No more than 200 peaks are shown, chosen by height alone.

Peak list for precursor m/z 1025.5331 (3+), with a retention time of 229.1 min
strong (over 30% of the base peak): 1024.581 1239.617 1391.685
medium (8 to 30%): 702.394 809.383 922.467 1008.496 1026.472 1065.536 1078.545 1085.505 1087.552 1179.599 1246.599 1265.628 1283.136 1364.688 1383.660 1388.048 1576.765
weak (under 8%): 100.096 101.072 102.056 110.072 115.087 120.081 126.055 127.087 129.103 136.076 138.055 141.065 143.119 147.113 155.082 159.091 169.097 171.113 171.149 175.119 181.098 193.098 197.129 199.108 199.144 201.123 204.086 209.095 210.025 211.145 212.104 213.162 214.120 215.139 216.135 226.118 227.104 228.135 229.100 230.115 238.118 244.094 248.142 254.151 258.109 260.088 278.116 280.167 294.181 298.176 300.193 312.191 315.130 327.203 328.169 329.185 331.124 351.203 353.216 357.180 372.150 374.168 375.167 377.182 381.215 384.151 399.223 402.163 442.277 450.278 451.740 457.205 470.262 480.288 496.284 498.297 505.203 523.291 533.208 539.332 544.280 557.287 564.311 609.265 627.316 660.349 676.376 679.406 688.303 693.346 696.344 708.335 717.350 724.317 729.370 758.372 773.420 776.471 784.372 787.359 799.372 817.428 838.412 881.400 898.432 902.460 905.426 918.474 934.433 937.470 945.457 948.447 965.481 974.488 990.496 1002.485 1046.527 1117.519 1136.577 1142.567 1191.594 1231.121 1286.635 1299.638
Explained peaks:
  175.119 y_1 +R
  609.265 y_4 +SW[Dioxidation]E
  708.335 y_5 +V
  809.383 y_6 +T
  922.467 y_7 +L
  1078.545 y_9 +GV
  1179.599 y_10 +T
  1391.685 y_12 +PD
  696.344 y_12^2
  1576.765 y_14 +AN
  1142.567 y_20^2
  1239.617 y_22^2 +PP
  1283.136 y_23^2 +S
  199.144 b_2 +VV
  300.193 b_3 +T
  505.203 y_3-NH3
  1231.121 y_22-NH3^2
  171.149 a_2
  171.113 internal TP-CO
  181.098 internal TP-H2O
  197.129 internal LT-H2O
  199.108 internal TP
  201.123 internal VT
  211.145 internal PL
  212.104 internal NP
  213.162 internal VL
  215.139 internal LT
  228.135 internal NL
  280.167 internal VTP-H2O
  294.181 internal TPL-H2O
  298.176 internal VTP
  312.191 internal TPL
  315.130 internal EAN
  329.185 internal TNL
  399.223 internal TPLS
  523.291 internal PPTNL
  660.349 internal PPTNLH
  676.376 internal PTNLHL
  102.056 Imm-E
  110.072 Imm-H
  159.091 Imm-W
ID: VVTPLSPPTNLHLEANPDTGVLTVSW[Dioxidation]ER
Match probability: 40%
Measured neutral mass: 3073.577 Da

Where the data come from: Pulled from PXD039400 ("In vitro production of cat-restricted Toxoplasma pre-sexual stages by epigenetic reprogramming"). Organisms in this study: Homo sapiens and Toxoplasma gondii RH. Recorded for this sample: strain: RH AP2XII-1 mAID / AP2XI-2 mAID; material: infected human foreskin fibroblast cells; genotype: AP2XII-1 and AP2XI-2 conditional double knockdown (auxin-inducible degron); treatment: indole-3-acetic acid (AP2 depletion); time: 48 h; medium: DMEM with 10% fetal bovine serum. Enzyme: trypsin. The experiment used Q Exactive HF as its mass spectrometer.